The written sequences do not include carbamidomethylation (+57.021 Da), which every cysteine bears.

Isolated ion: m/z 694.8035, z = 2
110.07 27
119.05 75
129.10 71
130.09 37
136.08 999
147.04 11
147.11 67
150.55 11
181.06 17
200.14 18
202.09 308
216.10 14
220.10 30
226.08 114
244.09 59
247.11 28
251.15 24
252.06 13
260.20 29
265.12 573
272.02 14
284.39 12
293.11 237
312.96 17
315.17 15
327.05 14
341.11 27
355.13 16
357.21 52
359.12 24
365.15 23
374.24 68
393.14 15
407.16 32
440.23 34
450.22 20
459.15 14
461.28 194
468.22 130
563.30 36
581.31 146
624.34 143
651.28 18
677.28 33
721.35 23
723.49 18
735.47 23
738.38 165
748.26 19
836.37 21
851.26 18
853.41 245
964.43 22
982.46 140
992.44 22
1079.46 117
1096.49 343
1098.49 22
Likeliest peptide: YENEDNYSNIK
Confidence: 99%
Modifications: none
Molecular formula: C59H85N15O24
Intensity explained: 76%
Precursor neutral mass: 1387.592 Da
Order not fixed by the main ion series: Y1-E2
Fragment assignments: 129.10 y1-H2O; 130.09 y1-NH3; 136.08 imm. Y; 147.11 y1; 216.10 internal-EN-CO; 226.08 internal-EN-H2O; 244.09 internal-EN; 260.20 y2; 265.12 a2; 293.11 b2; 315.17 internal-SNI; 341.11 internal-NED-H2O; 357.21 y3-NH3; 359.12 internal-NED; 365.15 internal-NYS; 374.24 y3; 393.14 internal-DNY; 407.16 b3; 461.28 y4; 624.34 y5; 721.35 y6-NH3; 738.38 y6; 853.41 y7; 964.43 y8-H2O; 982.46 y8; 1079.46 y9-NH3; 1096.49 y9

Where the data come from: The analysed material came from Homo sapiens. The technique used to fragment the peptides was HCD.